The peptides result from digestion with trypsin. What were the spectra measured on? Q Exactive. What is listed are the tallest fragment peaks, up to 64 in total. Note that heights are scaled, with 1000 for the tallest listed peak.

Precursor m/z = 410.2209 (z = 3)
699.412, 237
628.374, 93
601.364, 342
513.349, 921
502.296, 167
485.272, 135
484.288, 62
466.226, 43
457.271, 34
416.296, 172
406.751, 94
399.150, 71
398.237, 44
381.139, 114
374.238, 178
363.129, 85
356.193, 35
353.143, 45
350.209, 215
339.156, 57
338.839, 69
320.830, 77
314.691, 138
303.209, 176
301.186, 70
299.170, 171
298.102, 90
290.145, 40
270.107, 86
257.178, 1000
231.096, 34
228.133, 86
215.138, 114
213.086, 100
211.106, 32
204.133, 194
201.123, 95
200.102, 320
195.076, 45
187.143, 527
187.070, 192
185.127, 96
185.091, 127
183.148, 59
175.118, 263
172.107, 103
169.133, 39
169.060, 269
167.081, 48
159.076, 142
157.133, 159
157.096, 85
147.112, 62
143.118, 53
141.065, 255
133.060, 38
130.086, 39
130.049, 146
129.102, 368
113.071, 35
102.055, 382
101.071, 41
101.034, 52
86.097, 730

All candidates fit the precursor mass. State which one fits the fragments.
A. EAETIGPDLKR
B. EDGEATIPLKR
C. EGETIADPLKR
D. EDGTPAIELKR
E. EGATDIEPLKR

EGETIADPLKR (C). The b and y ion matches total 5 for A, 5 for B, 12 for C, 3 for D and 6 for E.

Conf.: 99%
Peak identities:
86.097 → Imm-L/I
102.055 → a1
157.133 → int. IA-CO
159.076 → a2
169.060 → b2-H2O
175.118 → y1
185.091 → int. DP-CO
185.127 → int. IA
187.070 → b2
187.143 → int. TI-CO
213.086 → int. DP
215.138 → int. TI
231.096 → int. ET
257.178 → y4²⁺
298.102 → b3-H2O
303.209 → y2
314.691 → y5²⁺
350.209 → y6²⁺
398.237 → y7-NH3²⁺
399.150 → b4-H2O
406.751 → y7²⁺
416.296 → y3
457.271 → y8²⁺
513.349 → y4
628.374 → y5
699.412 → y6